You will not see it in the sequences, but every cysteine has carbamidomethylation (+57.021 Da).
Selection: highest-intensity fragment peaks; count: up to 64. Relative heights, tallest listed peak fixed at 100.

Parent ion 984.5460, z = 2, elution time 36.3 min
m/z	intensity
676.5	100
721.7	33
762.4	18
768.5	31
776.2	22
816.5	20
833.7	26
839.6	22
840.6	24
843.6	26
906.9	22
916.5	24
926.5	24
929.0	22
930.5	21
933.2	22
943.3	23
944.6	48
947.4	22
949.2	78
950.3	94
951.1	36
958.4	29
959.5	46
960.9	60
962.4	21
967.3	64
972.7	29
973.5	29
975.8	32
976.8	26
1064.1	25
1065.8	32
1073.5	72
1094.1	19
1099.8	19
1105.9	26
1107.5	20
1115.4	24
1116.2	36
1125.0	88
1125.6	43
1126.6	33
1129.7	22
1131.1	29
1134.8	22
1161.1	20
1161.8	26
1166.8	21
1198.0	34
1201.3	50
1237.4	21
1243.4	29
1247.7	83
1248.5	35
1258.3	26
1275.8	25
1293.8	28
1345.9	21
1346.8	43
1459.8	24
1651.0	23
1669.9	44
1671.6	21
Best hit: KGLPLLVSSSFYPFLGDK
Estimated probability: 90%
Competing matches: n/a
Mods: none
Molecular formula: C95H146N20O25
Calculated mass: 1967.0768 Da
Share of listed intensity explained: 25%
Cleavages seen: 7 of 17
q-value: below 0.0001
Precursor neutral mass: 1967.077 Da
Residues whose order the peaks leave open: K1-L3, P4-L5, S10-F11, P13-K18
Fragment ions:
- 676.5: y6
- 721.7: b7
- 839.6: y7
- 975.8: parent-H2O++
- 1073.5: y9
- 1129.7: b11
- 1247.7: y11
- 1248.5: y11 iso1
- 1275.8: b12-NH3
- 1346.8: y12
- 1459.8: y13
- 1669.9: y15

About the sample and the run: The sample was sourced from Eubacterium limosum. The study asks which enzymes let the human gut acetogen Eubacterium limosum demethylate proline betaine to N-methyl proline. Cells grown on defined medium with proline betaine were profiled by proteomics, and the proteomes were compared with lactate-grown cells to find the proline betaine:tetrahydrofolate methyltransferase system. Recorded for this sample: strain: ATCC 8486; material: cells; medium: defined medium with 50 mM proline betaine; treatment: growth substrate proline betaine. The peptides come from proteins digested with trypsin. The measurements were made on Orbitrap Fusion. Low-resolution MS/MS; allow 0.5 m/z on fragment masses.